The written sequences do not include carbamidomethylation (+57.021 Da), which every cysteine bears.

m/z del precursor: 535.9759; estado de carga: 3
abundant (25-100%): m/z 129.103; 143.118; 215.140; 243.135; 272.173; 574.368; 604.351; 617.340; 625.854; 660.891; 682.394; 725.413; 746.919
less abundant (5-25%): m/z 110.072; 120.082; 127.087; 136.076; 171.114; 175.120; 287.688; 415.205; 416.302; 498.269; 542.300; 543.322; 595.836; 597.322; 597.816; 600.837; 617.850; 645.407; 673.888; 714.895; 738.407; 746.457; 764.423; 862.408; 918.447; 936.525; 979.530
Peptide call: IELPARVTGK[+43.0058]PEPR (confidence 25%)
Neutral mass: 1604.906 Da
Ions assigned: {"y1": 175.12, "y2": 272.17, "y4": 498.27, "y11++": 625.85, "y12++": 682.39, "y13++": 746.92, "b2": 243.14, "y11-NH3++": 617.34, "y12-NH3++": 673.89, "y13-NH3++": 738.41, "a2": 215.14}

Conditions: The study covers Anolis carolinensis and Pogona vitticeps. Peptides were produced with trypsin as the protease. Tandem mass spectra were obtained on Orbitrap Exploris 480 by means of HCD fragmentation.